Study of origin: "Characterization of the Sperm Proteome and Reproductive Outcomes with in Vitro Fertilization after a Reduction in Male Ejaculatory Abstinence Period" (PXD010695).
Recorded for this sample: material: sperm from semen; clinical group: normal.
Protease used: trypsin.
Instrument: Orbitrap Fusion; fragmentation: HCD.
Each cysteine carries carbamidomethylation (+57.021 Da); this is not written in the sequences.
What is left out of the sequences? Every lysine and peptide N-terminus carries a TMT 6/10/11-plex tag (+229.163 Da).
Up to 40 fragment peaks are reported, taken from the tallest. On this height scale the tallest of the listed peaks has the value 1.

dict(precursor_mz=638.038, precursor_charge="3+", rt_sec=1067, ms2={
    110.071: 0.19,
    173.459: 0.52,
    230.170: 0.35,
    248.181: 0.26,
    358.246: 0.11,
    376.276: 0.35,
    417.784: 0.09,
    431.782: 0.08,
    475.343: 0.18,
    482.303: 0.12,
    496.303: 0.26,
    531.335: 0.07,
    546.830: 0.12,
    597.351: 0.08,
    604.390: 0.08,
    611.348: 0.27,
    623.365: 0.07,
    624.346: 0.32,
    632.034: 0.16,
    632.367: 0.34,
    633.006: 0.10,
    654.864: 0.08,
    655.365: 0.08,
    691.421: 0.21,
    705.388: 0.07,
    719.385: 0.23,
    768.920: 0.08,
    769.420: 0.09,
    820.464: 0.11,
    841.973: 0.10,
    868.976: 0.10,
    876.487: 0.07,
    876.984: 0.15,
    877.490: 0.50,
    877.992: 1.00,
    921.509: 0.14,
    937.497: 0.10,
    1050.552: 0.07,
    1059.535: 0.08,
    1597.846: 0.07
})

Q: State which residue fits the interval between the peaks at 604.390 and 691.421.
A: That is a gap of 87.031, so it matches serine (S) (residue mass 87.032).

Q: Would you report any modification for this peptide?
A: No modification to report.

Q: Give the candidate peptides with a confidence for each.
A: KQFETESEVK [near certain, 99%]

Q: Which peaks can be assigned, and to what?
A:
| m/z | ion |
|---|---|
| 230.170 | whole tag |
| 358.246 | b2^2 |
| 376.276 | y1 |
| 431.782 | b3^2 |
| 475.343 | y2 |
| 496.303 | b4^2 |
| 546.830 | b5^2 |
| 604.390 | y3 |
| 611.348 | b6^2 |
| 632.034 | precursor-18^3 |
| 632.367 | precursor-17^3 |
| 654.864 | b7^2 |
| 655.365 | b7^2 isotope |
| 691.421 | y4 |
| 719.385 | b8^2 |
| 768.920 | b9^2 |
| 769.420 | b9^2 isotope |
| 820.464 | y5 |
| 921.509 | y6 |
| 1050.552 | y7 |